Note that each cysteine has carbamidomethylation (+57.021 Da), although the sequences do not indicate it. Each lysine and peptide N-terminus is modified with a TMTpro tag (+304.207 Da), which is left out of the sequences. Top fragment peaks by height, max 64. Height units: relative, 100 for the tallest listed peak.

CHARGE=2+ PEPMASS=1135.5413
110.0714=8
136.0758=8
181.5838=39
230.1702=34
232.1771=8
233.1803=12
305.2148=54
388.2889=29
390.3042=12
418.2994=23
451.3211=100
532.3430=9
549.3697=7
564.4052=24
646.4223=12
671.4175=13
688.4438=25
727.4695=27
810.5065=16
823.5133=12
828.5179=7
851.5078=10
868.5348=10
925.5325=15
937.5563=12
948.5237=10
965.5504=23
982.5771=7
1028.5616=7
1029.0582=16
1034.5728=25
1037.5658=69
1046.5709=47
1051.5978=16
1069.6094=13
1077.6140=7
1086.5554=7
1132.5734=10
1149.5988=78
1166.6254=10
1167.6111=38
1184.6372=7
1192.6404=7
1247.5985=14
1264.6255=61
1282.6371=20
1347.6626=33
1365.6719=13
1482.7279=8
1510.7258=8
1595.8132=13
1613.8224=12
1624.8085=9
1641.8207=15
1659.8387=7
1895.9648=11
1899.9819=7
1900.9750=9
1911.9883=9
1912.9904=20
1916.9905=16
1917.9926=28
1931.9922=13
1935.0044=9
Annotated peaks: immonium Y at 136.0758 | cleaved tag at 305.2148 | a1 at 390.3042 | b1 at 418.2994 | y1 at 451.3211 | b2 at 532.3430 | y2 at 564.4052 | b3-NH3 at 671.4175 | b3 at 688.4438 | y3 at 727.4695 | y4-H3PO4 at 810.5065 | a4 at 823.5133 | b4 at 851.5078 | y5-H3PO4 at 925.5325 | a5 at 937.5563 | b5-NH3 at 948.5237 | b5 at 965.5504 | b6-H3PO4 at 1034.5728 | precursor-H3PO4^2+ at 1086.5554 | b7-H3PO4 at 1149.5988 | b8-H3PO4 at 1264.6255
Best match: INRYNS[Phospho]DDT[Phospho]YIK - secure
Calculated monoisotopic mass: 2269.0678 Da; Protein: Ubiquitin carboxyl-terminal hydrolase 1, putative (PF3D7_0104300, Q8I296); Precursor neutral mass: 2269.068 Da

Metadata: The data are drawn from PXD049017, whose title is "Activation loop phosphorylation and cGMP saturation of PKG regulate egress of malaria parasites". Material from Plasmodium falciparum 3D7 was analysed. Sample conditions: strain: 3D7; material: schizonts; treatment: compound 2 for 2 h then washout for 15 min; extract: phosphopeptides (SMOAC TiO2 and Fe-NTA), high pH reversed-phase fraction; tmt mix: PKG-GFP control, pkg T695A and pkg T695E lines (rapamycin treated), 3 biological x 2 technical replicates; fraction: 4. The digest was prepared with trypsin. The mass spectrometer used was Orbitrap Eclipse, with HCD as the fragmentation method.